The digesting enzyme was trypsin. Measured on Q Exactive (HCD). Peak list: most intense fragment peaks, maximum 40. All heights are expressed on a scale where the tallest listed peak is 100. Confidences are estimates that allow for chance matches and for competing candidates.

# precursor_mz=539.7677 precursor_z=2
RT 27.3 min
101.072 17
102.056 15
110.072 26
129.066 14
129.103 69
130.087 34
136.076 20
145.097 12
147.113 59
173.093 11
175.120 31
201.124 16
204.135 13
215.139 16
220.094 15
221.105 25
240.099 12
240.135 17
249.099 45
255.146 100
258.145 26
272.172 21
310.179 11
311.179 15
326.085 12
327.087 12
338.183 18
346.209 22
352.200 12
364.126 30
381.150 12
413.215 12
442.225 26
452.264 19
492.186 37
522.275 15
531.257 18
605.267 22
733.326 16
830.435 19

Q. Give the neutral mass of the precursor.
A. Neutral mass: 1077.521 Da; formula: (m/z − 1.00728) × 2.

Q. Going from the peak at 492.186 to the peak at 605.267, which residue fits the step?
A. Peak-to-peak difference 113.081; matches leucine or isoleucine (L/I), residue mass 113.084.

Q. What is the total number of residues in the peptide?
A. The peptide is 9 residues long.

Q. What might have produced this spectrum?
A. {"[Gln->pyro-Glu]-QHDQLQAQK": "99%"}

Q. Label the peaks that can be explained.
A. 101.072: imm(Q) | 110.072: imm(H) | 129.103: y1-H2O | 130.087: y1-NH3 | 147.113: y1 | 221.105: a2 | 249.099: b2 | 258.145: y2-NH3 | 346.209: y3 | 364.126: b3 | 381.150: int. HDQ | 492.186: b4 | 531.257: parent-NH3²⁺ | 605.267: b5 | 733.326: b6 | 830.435: y7

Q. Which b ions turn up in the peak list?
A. b2, b3, b4, b5 and b6.

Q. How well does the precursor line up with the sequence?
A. The mass error is +0.5 ppm, as the calculated m/z is 539.7674.

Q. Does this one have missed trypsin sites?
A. Missed cleavages: none.

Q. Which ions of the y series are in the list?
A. y1, y3 and y7.